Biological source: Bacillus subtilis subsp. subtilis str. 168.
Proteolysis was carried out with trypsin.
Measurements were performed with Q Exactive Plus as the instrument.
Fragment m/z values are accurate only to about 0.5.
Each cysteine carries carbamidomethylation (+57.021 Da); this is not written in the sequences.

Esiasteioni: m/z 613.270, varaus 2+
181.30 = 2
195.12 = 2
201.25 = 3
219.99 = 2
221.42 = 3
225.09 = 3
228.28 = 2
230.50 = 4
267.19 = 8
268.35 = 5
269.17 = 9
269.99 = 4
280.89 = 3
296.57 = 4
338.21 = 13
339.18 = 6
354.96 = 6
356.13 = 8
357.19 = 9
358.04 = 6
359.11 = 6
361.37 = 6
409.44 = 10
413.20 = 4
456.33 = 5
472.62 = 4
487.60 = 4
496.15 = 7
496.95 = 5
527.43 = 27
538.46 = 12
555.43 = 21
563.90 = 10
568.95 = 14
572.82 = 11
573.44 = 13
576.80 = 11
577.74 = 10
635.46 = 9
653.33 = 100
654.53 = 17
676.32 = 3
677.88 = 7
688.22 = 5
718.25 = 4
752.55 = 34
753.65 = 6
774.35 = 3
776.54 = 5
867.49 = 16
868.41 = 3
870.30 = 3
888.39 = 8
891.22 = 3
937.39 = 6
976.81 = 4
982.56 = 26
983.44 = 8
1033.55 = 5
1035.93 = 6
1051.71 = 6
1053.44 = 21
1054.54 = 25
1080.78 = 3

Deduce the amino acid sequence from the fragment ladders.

The precursor ion at m/z 613.270 carries charge 2+, so its neutral mass is 1224.525 Da.

The y series goes from the C-terminus, and its starting value is water plus a proton (19.018):
y2 338.21: +319.19 = a mass that would fit R + Y
y3 409.44: +71.23 = A
y4 538.46: +129.02 = E
y5 653.33: +114.87 = D
y6 752.55: +99.22 = V
y7 867.49: +114.94 = D
y8 982.56: +115.07 = D
y9 1053.44: +70.88 = A
End of the y ladder to MH+: 172.09 = a mass that would fit A + T, or D + G

b-ion ladder, read starting at the N-terminus, from a single proton (1.007):
b ion 573.44: +572.43 = an unassigned stretch
b ion 888.39: +314.95 = a mass that would fit E + W
b ion 1051.71: +163.32 = Y
Whole peptide (MH+, less water) minus the last b ion: 155.81 = R

Combined: [172.09]ADDVDEAYR. These steps give only the mass of each gap.

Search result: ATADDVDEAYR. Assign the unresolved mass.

172.09 = AT (calculated 172.085)
Calculated mass 1224.526 Da; observed 1224.525 Da.

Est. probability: 99%
Interpreted peaks: y2 = 338.21, y3 = 409.44, y4 = 538.46, y5 = 653.33, y6 = 752.55, y7 = 867.49, y8 = 982.56, y9 = 1053.44, y9^2+ = 527.43, b6 = 573.44, b9 = 888.39, b10 = 1051.71, y5-H2O = 635.46, y10-H2O^2+ = 568.95, b5-H2O = 456.33, b6-H2O = 555.43, b9-H2O = 870.30, b10-H2O = 1033.55, y6 M+1 = 753.65, y7 M+1 = 868.41, y8 M+1 = 983.44